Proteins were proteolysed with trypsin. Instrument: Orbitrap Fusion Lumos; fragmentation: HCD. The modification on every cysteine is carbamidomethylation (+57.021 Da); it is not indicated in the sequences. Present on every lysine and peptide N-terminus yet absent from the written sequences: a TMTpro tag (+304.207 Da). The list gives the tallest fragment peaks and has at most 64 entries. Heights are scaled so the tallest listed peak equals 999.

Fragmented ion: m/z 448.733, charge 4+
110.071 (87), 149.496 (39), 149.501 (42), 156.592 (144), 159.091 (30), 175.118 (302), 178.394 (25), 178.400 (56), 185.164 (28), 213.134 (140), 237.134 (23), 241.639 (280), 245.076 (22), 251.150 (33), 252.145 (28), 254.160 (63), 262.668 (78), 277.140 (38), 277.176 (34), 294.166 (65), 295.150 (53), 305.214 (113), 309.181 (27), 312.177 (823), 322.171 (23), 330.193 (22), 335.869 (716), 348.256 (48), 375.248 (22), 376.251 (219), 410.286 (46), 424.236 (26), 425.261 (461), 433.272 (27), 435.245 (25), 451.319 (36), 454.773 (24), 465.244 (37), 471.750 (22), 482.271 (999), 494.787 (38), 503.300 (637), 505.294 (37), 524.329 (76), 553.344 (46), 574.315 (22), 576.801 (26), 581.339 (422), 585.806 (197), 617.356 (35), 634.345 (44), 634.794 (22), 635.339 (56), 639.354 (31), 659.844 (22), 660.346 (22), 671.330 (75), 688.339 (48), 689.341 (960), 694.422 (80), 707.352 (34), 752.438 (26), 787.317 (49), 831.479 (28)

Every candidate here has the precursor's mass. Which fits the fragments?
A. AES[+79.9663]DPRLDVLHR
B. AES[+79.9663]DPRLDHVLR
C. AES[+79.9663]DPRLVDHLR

AES[+79.9663]DPRLDVLHR, option A.

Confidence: almost certain, 99%
Explained peaks: [(175.118, "y1"), (312.177, "y2"), (156.592, "y2++"), (425.261, "y3"), (213.134, "y3++"), (524.329, "y4"), (262.668, "y4++"), (639.354, "y5"), (752.438, "y6"), (454.773, "y7++"), (503.300, "y8++"), (335.869, "y8+++"), (376.251, "b1"), (505.294, "b2"), (787.317, "b4"), (634.794, "b8++"), (294.166, "y2-H2O"), (295.150, "y2-NH3"), (494.787, "y8-NH3++"), (659.844, "y11-H3PO4++"), (574.315, "b3-H3PO4"), (689.341, "b4-H3PO4"), (471.750, "b6-H3PO4++"), (585.806, "b8-H3PO4++"), (635.339, "b9-H3PO4++"), (348.256, "a1"), (424.236, "parent-H3PO4++++"), (251.150, "int(LH)"), (254.160, "int(PR)"), (465.244, "int(DVLH)"), (482.271, "int(DPRL)"), (581.339, "int(PRLDV)"), (694.422, "int(PRLDVL)"), (110.071, "imm(H)"), (305.214, "cleaved tag"), (660.346, "y11-H3PO4++ isotope")]